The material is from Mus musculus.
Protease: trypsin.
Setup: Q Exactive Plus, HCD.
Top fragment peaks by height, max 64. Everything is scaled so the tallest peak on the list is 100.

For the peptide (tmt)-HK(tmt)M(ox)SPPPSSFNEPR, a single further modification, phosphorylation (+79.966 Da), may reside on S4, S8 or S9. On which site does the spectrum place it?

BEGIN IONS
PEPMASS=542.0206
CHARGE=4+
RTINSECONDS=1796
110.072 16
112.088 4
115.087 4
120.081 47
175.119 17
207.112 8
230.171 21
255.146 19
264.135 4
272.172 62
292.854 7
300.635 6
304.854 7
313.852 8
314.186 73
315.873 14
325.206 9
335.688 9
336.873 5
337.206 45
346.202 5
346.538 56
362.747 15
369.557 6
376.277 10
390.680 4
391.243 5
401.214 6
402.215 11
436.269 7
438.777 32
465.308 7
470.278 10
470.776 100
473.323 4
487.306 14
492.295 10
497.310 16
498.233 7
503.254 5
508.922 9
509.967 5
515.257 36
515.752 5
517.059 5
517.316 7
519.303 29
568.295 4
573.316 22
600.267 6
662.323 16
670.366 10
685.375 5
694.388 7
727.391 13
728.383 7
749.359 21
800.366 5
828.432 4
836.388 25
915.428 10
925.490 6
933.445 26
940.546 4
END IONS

S4 fits y9++ at 515.752, y7+ at 836.388 and y8+ at 933.445; the alternative, S8, fails to. Take y6+ at 749.359, y7+ at 836.388 and y8+ at 933.445: this evidence fits S4 and not S9. Site: S4. Peptide: (tmt)-HK(tmt)M(ox)S(ph)PPPSSFNEPR.

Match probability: 0.99
Peak annotations: 175.119 y1+, 272.172 y2+, 401.214 y3+, 515.257 y4+, 662.323 y5+, 749.359 y6+, 836.388 y7+, 933.445 y8+, 515.752 y9++, 362.747 b2++, 436.269 b3++, 568.295 b5++, 255.146 y2-NH3+, 498.233 y4-NH3+, 915.428 y8-H2O+, 940.546 b4-H3PO4+, 470.776 b4-H3PO4++, 519.303 b5-H3PO4++, 110.072 H immonium, 112.088 R-NH3 immonium, 120.081 F immonium, 230.171 tag ion